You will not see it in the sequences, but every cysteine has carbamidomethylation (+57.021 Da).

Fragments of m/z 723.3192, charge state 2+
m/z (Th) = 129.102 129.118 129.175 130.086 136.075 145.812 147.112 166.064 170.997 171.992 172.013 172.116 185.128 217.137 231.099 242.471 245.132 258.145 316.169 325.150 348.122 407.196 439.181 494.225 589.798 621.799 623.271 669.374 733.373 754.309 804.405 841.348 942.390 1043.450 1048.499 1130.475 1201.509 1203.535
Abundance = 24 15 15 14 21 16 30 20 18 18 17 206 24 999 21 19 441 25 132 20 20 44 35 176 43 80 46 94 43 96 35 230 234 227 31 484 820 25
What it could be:
1. MLASTTSMESMEK (confident)
Theoretical neutral mass: 1444.6248 Da; Precursor mass error: -0.7 ppm; Explained intensity: 84%; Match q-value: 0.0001; Measured neutral mass: 1444.624 Da; Stretches of unproven order: M1-L2, M11-E12
Peak labels:
129.102 y1-H2O
130.086 y1-NH3
147.112 y1
185.128 internal LA
217.137 a2
245.132 b2
258.145 y2-H2O
316.169 b3
348.122 internal SME
407.196 y3
494.225 y4
623.271 y5
754.309 y6
841.348 y7
942.390 y8
1043.450 y9
1130.475 y10
1201.509 y11

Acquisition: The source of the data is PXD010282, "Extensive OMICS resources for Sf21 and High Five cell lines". Species listed for the study: Spodoptera frugiperda and Trichoplusia ni. Sample details: strain: High Five; material: cells; extract: tryptic peptides, high pH reversed-phase prefractionated; method: MaxQuant Andromeda peak list, HCD FTMS. Protease for the digest: trypsin. Peaks come from MaxQuant's processed lists, in which most multiply charged fragments are given as 1+.